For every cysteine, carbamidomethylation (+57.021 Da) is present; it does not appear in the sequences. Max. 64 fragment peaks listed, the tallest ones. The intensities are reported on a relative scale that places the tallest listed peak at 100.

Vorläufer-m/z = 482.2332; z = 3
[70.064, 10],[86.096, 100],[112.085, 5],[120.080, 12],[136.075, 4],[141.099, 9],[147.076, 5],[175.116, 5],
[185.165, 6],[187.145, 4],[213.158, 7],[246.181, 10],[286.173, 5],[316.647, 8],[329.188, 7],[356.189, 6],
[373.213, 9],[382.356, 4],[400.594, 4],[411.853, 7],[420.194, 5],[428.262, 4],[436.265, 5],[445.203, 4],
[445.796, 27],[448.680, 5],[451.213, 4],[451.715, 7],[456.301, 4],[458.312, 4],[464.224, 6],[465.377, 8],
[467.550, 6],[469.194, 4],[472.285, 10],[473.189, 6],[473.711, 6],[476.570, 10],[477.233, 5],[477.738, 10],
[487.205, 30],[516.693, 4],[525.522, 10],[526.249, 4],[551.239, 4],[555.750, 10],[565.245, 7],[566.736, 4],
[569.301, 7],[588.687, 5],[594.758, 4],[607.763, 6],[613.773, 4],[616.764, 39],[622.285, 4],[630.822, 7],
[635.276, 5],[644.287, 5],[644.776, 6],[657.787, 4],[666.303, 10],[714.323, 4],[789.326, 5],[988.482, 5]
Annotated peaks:
175.116  y1 +R
373.213  y3 +TP
472.285  y4 +V
551.239  y9²⁺
616.764  y10²⁺ +M
666.303  y11²⁺ +V
213.158  b2 +IV
356.189  y3-NH3
607.763  y10-H2O²⁺
657.787  y11-NH3²⁺
185.165  a2
477.233  internal-ELYA
70.064  imm(P)
86.096  imm(L/I)
112.085  imm(R-NH3)
136.075  imm(Y)
Likeliest peptide: IVMELYADVTPR plus a calcium ion in place of two protons (+37.947 Da), site not determined (fairly confident)
From protein: Peptidyl-prolyl cis-trans isomerase (L484_016063, W9RZB7); Residues: 20-31; Neutral mass: 1443.678 Da

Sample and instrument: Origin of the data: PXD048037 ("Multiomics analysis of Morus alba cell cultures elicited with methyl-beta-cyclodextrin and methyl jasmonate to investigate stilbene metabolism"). Sampled organism(s): Morus alba. Sample conditions: material: suspension culture cells; extract: total protein, phenol extraction, tryptic digest; time: 72 h. Digestion of the proteins employed trypsin. Note that the data were acquired on 6550 iFunnel Q-TOF LC/MS with CID fragmentation.